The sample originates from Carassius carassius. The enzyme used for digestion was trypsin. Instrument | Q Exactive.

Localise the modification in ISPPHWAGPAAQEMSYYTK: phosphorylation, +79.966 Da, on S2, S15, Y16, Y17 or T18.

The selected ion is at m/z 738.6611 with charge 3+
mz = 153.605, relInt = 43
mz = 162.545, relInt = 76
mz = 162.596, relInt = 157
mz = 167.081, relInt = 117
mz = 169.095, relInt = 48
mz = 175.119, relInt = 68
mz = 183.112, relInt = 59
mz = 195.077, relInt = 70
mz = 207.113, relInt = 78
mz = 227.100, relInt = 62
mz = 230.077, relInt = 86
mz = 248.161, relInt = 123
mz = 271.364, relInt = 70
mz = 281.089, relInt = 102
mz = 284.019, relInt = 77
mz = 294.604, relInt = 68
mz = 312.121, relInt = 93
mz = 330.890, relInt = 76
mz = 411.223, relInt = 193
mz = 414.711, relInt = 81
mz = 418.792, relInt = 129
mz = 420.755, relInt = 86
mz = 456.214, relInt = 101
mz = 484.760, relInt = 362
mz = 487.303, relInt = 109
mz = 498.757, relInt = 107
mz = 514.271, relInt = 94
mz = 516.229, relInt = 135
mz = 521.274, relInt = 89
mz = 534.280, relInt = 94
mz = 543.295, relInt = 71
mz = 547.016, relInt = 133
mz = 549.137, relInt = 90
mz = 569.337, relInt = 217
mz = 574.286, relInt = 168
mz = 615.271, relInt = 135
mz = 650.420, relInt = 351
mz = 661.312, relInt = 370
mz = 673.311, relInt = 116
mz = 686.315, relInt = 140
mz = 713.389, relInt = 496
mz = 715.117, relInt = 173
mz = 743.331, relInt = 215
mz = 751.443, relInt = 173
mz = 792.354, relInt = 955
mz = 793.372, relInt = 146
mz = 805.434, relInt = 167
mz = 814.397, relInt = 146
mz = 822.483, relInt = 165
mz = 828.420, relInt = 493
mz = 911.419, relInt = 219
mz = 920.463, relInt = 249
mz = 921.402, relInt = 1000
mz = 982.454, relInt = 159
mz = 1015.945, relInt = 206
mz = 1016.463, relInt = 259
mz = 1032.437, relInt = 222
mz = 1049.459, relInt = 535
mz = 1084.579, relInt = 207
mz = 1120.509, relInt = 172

Ion evidence (y(6) at 792.354, y(7) at 921.402 and y(8) at 1049.459) fits S2, not S15. A fit to y(6) at 792.354, y(7) at 921.402 and y(8) at 1049.459 is obtained with S2 and not with Y16. Evidence: y(6) at 792.354, y(7) at 921.402 and y(8) at 1049.459. Fits S2. Does not fit Y17. It sits on S2: IS(+79.97)PPHWAGPAAQEMSYYTK.

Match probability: 0.99
Assignments:
921.402 → y(7)
792.354 → y(6)
1049.459 → y(8)
828.420 → b(8)-H3PO4
661.312 → y(5)
1032.437 → y(8)-NH3
411.223 → y(3)
1120.509 → y(9)
574.286 → y(4)
516.229 → y(8)-H2O++
248.161 → y(2)
673.311 → y(12)++
498.757 → b(10)-H3PO4++
281.089 → b(2)
514.271 → b(5)-H3PO4
534.280 → b(11)-H3PO4++
414.711 → b(8)-H3PO4++
183.112 → b(2)-H3PO4
169.095 → int(PA)